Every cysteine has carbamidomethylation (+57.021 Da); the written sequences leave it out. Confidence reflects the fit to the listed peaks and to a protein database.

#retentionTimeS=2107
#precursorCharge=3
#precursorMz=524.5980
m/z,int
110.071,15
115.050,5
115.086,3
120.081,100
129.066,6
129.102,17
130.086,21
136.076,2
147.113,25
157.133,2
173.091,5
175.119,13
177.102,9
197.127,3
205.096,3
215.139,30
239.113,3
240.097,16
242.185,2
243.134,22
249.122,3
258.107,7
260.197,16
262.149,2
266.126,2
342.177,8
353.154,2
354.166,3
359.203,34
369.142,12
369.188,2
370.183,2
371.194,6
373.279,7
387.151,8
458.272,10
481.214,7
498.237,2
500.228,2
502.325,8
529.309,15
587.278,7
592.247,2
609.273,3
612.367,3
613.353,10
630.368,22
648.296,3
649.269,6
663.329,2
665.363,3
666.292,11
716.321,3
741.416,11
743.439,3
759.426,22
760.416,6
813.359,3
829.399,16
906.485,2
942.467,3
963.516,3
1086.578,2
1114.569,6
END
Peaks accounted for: 147.11 [y1+], 260.20 [y2+], 373.28 [y3+], 502.33 [y4+], 759.43 [y6+], 906.49 [y7+], 963.52 [y8+], 115.05 [b2+], 353.15 [b4+], 481.21 [b5+], 609.27 [b6+], 666.29 [b7+], 813.36 [b8+], 129.10 [y1-H2O+], 130.09 [y1-NH3+], 242.19 [y2-H2O+], 612.37 [y5-H2O+], 613.35 [y5-NH3+], 741.42 [y6-H2O+], 592.25 [b6-NH3+], 648.30 [b7-H2O+], 649.27 [b7-NH3+], 177.10 [internal GF-CO], 205.10 [internal GF], 239.11 [internal TH], 240.10 [internal EQ-H2O], 258.11 [internal EQ], 266.13 [internal HQ], 369.14 [internal EQE-H2O], 371.19 [internal QEL], 387.15 [internal EQE], 110.07 [immonium H], 120.08 [immonium F]
Proposed peptide: GGTHQQGFEQELLK (0.99)
PTMs: none; Chemical formula: C68H106N20O23; Theoretical neutral mass: 1570.7740 Da; Mass error: -1.1 ppm; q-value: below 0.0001; Order not shown by the fragments: T3-H4, E9-Q10
Likely co-fragmented peptide: LESERVDITAVPSR, 3+, precursor 524.62. Ions: 175.12 [y1+], 243.13 [b2+], 262.15 [y2+], 359.20 [y3+], 458.27 [y4+], 529.31 [y5+], 743.44 [y7+], 829.40 [b7+], 1114.57 [b10+]

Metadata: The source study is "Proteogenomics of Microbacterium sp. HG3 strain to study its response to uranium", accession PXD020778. Organism of origin: Microbacterium sp. Sample conditions: strain: HG3. The sample was digested using trypsin. Tandem mass spectra were obtained on Q Exactive HF.